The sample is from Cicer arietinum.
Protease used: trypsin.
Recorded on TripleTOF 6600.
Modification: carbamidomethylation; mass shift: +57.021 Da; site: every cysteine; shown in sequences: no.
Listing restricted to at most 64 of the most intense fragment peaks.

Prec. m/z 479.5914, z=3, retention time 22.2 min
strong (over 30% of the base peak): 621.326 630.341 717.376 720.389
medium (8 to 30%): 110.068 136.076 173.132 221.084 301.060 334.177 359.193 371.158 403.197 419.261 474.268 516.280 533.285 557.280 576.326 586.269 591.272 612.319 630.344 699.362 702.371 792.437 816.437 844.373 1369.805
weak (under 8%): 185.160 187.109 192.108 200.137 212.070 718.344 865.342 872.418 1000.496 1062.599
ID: KYTVEVSPDGTIK [fairly confident]
Formula: C64H105N15O22
Intensity explained: 50%
Bonds covered: 4 of 12
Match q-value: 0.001
Protein match: Citrate synthase (LOC101508357, A0A1S2Y668)
Fragment assignments: y5 (533.285), y6 (630.344), y7 (717.376), y7++ (359.193), y8 (816.437), b5 (621.326), b6 (720.389), y7-H2O (699.362), b4-H2O (474.268), b6-H2O (702.371), int. VS (187.109), int. PDGT (371.158), imm(Y) (136.076)